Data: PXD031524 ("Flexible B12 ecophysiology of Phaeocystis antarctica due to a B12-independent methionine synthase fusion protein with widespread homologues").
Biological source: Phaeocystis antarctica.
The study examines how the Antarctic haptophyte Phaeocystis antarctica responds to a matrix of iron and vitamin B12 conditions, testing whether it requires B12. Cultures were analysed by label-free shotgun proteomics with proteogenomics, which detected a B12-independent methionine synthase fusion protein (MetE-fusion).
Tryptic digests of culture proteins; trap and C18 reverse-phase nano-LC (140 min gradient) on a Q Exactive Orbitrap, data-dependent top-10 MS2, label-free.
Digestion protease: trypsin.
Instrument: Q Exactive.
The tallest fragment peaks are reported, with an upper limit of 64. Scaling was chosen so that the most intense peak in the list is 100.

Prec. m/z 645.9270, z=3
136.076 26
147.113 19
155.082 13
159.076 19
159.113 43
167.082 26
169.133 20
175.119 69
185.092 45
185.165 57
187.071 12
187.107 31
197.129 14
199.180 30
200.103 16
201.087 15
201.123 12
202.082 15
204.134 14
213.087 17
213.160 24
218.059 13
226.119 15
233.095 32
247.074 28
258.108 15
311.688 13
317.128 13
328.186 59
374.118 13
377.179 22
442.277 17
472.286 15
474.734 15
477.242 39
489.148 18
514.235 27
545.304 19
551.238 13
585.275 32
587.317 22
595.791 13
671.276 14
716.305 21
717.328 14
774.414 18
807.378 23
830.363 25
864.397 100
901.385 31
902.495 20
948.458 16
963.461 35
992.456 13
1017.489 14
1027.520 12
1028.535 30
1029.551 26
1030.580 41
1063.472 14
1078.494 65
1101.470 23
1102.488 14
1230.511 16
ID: EMMDAQEAEANMAHSDR
Chance of being right: 99%
Mods: none; Elemental formula: C74H118N24O31S3; Theoretical neutral mass: 1934.7557 Da; Error: +1.8 ppm; Bond coverage: 9 of 16; Protein: Heat shock protein 70 (PANT1444_LOCUS20574, A0A7S0NFU7); Position in protein: 616-632; Species: Phaeocystis antarctica; Precursor neutral mass: 1934.759 Da
Fragment annotation: 175.12 -> y1, 233.10 -> a2, 317.13 -> internal ANM, 374.12 -> b3-H2O, 377.18 -> y3, 489.15 -> b4-H2O, 514.24 -> y4, 551.24 -> y10++, 585.28 -> y5, 671.28 -> y12-NH3++, 716.31 -> y6, 830.36 -> y7, 901.39 -> y8, 1101.47 -> y10, 1230.51 -> y11